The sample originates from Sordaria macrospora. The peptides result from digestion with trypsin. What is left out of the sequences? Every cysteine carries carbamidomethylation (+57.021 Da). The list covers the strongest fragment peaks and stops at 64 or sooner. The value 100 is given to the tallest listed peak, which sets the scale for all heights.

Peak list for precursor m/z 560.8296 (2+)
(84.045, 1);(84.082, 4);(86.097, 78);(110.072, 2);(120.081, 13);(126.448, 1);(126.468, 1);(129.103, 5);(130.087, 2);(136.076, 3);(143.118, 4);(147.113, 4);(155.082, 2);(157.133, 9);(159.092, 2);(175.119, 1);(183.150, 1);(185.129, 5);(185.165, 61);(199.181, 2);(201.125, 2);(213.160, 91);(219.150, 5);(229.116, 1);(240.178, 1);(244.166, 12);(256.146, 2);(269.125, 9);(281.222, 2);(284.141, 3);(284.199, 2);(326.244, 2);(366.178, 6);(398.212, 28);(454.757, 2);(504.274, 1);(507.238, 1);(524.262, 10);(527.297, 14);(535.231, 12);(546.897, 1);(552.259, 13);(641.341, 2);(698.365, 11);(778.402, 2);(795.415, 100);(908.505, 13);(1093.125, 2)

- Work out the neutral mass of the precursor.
  Evaluating 2 × (m/z − 1.00728) gives 1119.645 Da.

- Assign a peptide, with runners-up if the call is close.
  1) LVIPGNPWPK [99%]

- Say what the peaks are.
  84.082 [immonium K-NH3], 86.097 [immonium L/I], 129.103 [y1-H2O], 130.087 [y1-NH3], 147.113 [y1], 155.082 [int(PG)], 159.092 [immonium W], 185.165 [a2], 213.160 [b2], 244.166 [y2], 256.146 [int(PW-CO)], 269.125 [int(PGN)], 284.141 [int(PW)], 326.244 [b3], 366.178 [int(PGNP)], 398.212 [y7²⁺], 454.757 [y8²⁺], 527.297 [y4], 552.259 [int(PGNPW)], 641.341 [y5], 698.365 [y6], 795.415 [y7], 908.505 [y8]

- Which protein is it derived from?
  Methyltransferase (SMACR_06948, A0A8S8ZK78), residues 474 to 483.